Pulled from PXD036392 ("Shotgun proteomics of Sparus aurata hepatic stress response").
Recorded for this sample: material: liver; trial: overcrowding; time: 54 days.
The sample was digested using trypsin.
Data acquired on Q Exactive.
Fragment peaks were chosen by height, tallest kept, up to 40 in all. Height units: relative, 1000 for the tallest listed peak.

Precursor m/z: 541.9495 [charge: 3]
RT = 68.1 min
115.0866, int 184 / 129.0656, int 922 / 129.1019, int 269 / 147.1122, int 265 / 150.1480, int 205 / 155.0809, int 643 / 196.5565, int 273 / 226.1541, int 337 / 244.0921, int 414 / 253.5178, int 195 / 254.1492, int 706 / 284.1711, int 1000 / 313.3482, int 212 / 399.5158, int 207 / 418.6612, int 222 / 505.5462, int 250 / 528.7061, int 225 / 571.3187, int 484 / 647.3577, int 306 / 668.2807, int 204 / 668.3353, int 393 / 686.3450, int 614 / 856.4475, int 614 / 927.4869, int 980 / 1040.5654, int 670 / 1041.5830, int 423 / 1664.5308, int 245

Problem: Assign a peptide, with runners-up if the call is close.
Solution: GADSPGVLAAVDSTVHK (confidence 99%)

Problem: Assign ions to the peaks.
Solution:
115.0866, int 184 ? / 129.0656, int 922 b2 / 129.1019, int 269 y1-H2O / 147.1122, int 265 y1 / 150.1480, int 205 ? / 155.0809, int 643 PG internal / 196.5565, int 273 ? / 226.1541, int 337 ? / 244.0921, int 414 b3 / 253.5178, int 195 ? / 254.1492, int 706 PGV internal / 284.1711, int 1000 y2 / 313.3482, int 212 ? / 399.5158, int 207 ? / 418.6612, int 222 ? / 505.5462, int 250 ? / 528.7061, int 225 ? / 571.3187, int 484 y5 / 647.3577, int 306 y13²⁺ / 668.2807, int 204 ? / 668.3353, int 393 y6-H2O / 686.3450, int 614 y6 / 856.4475, int 614 y8 / 927.4869, int 980 y9 / 1040.5654, int 670 y10 / 1041.5830, int 423 ? / 1664.5308, int 245 ?